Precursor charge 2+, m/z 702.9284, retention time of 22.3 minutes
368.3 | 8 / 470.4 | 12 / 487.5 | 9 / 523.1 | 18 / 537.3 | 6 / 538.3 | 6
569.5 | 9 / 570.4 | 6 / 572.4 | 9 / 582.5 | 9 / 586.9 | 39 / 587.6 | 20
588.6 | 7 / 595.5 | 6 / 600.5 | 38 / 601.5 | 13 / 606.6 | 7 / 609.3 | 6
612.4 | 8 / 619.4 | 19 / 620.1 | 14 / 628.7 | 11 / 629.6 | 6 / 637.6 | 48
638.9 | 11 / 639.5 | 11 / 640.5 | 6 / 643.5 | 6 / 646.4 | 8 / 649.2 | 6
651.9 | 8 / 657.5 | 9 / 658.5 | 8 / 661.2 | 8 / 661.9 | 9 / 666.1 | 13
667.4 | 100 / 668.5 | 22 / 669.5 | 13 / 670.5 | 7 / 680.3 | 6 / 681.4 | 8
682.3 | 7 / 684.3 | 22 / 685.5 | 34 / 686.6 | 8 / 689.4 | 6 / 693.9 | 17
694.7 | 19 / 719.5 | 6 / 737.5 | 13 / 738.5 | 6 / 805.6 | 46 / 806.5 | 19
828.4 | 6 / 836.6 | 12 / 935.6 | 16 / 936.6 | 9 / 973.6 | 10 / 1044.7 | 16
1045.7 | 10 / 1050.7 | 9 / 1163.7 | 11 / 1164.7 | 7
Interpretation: KLLDVVHPAAKTL (very high)
PTMs: none
Calculated mass: 1403.8500 Da
Precursor mass error: -5.5 ppm
Matched intensity: 43%
Bonds covered: 10 of 12
Organism: Homo sapiens
Neutral mass: 1403.842 Da
Marked peaks: b4+ (470.4), b9++ (487.5), b5+ (569.5), y11++ or y6-H2O+ (582.5), b11++ (586.9), y6+ (600.5), y6+ M+1 (601.5), b12++ (637.6), p-H2O++ (693.9), y7-H2O+ (719.5), y7+ (737.5), y7+ M+1 (738.5), b7+ (805.6), b7+ M+1 (806.5), y8+ (836.6), y9+ (935.6), y9+ M+1 (936.6), b9+ (973.6), b10+ (1044.7), b10+ M+1 (1045.7), y10+ (1050.7), y11+ (1163.7), y11+ M+1 (1164.7)

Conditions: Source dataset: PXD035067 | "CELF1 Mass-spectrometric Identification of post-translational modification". Source organism: Homo sapiens. Sample conditions: strain: MCF-10A; material: cells, GFP-CELF1 immunoprecipitate gel band; genotype: overexpression of GFP-tagged wild-type CELF1; extract: chymotrypsin digest. The proteins underwent chymotrypsin digestion. Instrument: Orbitrap Fusion Lumos (fragmentation by CID). MS2 resolution: low (0.5 m/z tolerance).